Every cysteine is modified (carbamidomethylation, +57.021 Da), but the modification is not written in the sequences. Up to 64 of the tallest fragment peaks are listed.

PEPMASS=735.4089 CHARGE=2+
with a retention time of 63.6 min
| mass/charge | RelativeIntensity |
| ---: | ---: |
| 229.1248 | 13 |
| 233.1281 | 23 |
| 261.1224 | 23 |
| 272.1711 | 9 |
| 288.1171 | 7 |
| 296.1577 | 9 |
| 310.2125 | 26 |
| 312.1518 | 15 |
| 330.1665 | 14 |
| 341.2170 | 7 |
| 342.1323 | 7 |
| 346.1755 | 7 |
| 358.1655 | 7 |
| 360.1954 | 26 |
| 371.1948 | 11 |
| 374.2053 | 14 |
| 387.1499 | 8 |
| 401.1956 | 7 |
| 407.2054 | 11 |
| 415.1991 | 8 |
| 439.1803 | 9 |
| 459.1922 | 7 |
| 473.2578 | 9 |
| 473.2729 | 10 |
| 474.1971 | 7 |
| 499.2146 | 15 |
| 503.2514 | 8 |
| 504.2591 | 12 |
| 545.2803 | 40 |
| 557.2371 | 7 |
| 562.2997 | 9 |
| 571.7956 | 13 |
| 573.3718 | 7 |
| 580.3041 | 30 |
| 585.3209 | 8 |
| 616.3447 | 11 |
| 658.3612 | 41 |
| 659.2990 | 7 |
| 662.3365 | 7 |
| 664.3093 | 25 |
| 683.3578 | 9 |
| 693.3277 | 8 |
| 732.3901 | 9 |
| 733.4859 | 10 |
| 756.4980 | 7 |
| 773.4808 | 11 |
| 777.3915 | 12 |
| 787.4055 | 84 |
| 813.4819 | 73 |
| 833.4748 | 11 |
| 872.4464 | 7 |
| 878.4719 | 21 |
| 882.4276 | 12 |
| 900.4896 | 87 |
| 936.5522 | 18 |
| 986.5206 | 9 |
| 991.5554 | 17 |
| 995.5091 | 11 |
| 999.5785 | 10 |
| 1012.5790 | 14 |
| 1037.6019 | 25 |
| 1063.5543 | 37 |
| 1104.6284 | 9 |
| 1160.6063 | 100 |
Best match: [Delta:H(2)C(2)]-LGIPYIELNAQGR, 0.80
Observed mass: 1468.803 Da
Fragment annotation: b3 310.2125; y3 360.1954; int(IPY) 374.2053; int(PYIE) 503.2514; y5 545.2803; y10-H2O++ 571.7956; y6 658.3612; y7 787.4055; y8 900.4896; y9 1063.5543; y10 1160.6063

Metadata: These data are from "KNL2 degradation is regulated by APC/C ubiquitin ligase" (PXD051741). The sample was obtained from Arabidopsis thaliana. GS-tagged KNL2 was affinity-purified on IgG magnetic beads from PSB-D cell extracts, separated by SDS-PAGE, and the gel lanes were sliced and digested in-gel with trypsin. Peptides were run on a C18 nanoLC coupled to a maXis plus UHR-QTOF with DDA and CID. Experimental condition: extract: IgG bead affinity purification, in-gel tryptic digest. Peptides were produced with trypsin as the protease. The experiment used maXis as its mass spectrometer.